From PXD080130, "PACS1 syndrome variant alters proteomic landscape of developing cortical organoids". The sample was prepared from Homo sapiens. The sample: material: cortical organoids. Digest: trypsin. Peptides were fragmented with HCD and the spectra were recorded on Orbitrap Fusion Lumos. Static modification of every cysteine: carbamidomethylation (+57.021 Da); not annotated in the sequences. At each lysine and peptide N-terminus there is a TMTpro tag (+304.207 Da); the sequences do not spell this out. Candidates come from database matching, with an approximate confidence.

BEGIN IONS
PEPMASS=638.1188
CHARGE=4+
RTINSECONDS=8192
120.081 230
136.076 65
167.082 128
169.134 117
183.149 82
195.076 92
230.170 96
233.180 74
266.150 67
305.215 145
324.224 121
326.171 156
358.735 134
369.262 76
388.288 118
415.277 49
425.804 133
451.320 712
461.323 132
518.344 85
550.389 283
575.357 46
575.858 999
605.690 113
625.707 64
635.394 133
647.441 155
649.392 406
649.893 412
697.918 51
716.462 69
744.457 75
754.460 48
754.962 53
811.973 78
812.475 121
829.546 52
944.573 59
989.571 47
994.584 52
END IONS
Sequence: KLANDFPLDLS[+79.9663]PVK (99%)
Modified residues: phosphorylation on S11 | Molecular formula: C96[13C]21H193N20[15N]6O33P | Bonds covered: 12 of 13 | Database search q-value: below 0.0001 | Taxon: Homo sapiens | Neutral mass: 2548.446 Da
Fragment annotation:
  575.858 b5(2+)
  451.320 y1
  649.893 b6(2+) M+1
  649.392 b6(2+)
  550.389 y2
  120.081 imm(F)
  326.171 internal PLD
  647.441 y3
  305.215 intact tag
  358.735 y4-98(2+)
  425.804 b2(2+)
  461.323 b3(2+)
  812.475 b9(2+) M+1
  324.224 y3(2+)
  518.344 b4(2+)
  811.973 b9(2+)
  369.262 b1(2+)
  716.462 y4-98
  944.573 y6-98
  754.962 b8(2+) M+1
  829.546 y5-98
  697.918 b7(2+)
  415.277 y5-98(2+)
  754.460 b8(2+)